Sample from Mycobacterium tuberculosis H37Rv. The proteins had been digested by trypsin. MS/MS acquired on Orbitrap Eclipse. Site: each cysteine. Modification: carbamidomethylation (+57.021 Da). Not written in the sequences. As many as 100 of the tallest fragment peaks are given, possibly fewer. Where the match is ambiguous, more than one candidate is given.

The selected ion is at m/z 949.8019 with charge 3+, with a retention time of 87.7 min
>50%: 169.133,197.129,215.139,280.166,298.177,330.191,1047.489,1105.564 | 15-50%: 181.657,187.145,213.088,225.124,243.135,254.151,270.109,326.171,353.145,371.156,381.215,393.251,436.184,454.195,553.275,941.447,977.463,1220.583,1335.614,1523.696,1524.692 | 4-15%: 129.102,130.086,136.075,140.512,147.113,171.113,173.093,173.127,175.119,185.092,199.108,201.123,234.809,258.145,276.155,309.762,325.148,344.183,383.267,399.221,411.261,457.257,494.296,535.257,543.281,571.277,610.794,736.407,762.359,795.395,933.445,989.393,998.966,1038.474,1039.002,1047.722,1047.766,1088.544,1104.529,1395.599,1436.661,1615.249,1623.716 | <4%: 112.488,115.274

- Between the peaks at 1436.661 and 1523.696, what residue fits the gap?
  The residue matching the gap of 87.035 is serine (S), residue mass 87.032.

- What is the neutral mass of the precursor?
  2846.384 Da, found by subtracting 1.00728 from the m/z and multiplying the difference by 3.

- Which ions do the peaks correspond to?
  {"y1": 147.113, "y2": 276.155, "y7": 795.395, "y10": 1105.564, "y10^2": 553.275, "y11": 1220.583, "y11^2": 610.794, "y12": 1335.614, "y13": 1436.661, "y14": 1523.696, "y14^2": 762.359, "y18^2": 941.447, "y19^2": 998.966, "y20^2": 1047.489, "b2": 243.135, "b3": 344.183, "y1-18": 129.102, "y1-17": 130.086, "y2-18": 258.145, "y10-17": 1088.544, "y20-18^2": 1038.474, "b2-18": 225.124, "b3-18": 326.171, "a2": 215.139, "int. PDG": 270.109, "int. TPV-18": 280.166, "int. TPV": 298.177, "int. PDGT": 371.156, "int. TPVT": 399.221, "int. ITPV": 411.261, "Imm-Y": 136.075, "y14+i": 1524.692}

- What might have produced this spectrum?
  EITPVTLPDGTTVSTDDGPRPGTTYEK - 0.99

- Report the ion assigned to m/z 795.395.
  That peak, m/z 795.395, is y7: the last 7 residues (PGTTYEK), charge 1+.

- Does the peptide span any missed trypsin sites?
  Zero.

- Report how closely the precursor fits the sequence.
  The calculated value is m/z 949.8013, and the resulting error is +0.6 ppm.

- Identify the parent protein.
  Probable beta-ketoacyl CoA thiolase FadA3 (fadA3, O53422), residues 213 to 239.